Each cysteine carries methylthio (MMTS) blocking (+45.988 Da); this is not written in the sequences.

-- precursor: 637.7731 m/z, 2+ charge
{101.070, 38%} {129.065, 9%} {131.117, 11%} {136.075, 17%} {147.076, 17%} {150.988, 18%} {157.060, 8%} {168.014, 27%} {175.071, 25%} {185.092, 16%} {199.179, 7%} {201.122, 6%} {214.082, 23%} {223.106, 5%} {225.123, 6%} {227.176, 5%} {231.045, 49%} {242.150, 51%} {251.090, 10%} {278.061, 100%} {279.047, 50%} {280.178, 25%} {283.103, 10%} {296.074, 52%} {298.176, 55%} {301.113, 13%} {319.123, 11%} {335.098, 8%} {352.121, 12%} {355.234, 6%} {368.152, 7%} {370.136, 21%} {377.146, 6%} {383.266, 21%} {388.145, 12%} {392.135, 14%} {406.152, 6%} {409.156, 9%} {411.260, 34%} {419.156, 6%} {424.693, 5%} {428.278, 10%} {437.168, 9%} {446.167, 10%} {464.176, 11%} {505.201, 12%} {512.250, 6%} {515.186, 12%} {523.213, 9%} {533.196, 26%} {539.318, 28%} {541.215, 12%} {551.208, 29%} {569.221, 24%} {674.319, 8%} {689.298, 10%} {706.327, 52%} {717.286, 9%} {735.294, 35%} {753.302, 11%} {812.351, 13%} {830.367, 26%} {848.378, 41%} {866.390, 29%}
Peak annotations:
101.070,imm. Q
136.075,imm. Y
147.076,a2
157.060,b2-H2O
168.014,y1
175.071,b2
185.092,PS internal
199.179,LL-CO internal
201.122,SL internal
214.082,b3-H2O
227.176,LL internal
242.150,LQ internal
278.061,y2-H2O
279.047,y2-NH3
296.074,y2
298.176,PSL internal
301.113,b4-H2O
319.123,b4
355.234,LLQ internal
388.145,b5-H2O
392.135,y3-NH3
406.152,b5
409.156,y3
411.260,PSLL internal
539.318,PSLLQ internal
551.208,b6-H2O
569.221,b6
689.298,y6-NH3
706.327,y6
735.294,b8-H2O
753.302,b8
848.378,b9-H2O
866.390,b9
Proposed peptide: SSGSSYPSLLQC - confident
Modified residues: only the fixed ones | Calculated monoisotopic mass: 1273.5319 Da | Explained intensity: 68% | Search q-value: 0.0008 | From protein: Trypsin (P00761) | Position in protein: 134-145 | Taxon: Sus scrofa | Measured neutral mass: 1273.532 Da | Order not fixed by the main ion series: G3-S4, P7-S8

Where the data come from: The biological source of the sample is Homo sapiens. Recorded for this sample: material: amniotic fluid. The peptides come from proteins digested with trypsin. Acquisition was done on Orbitrap Exploris 480.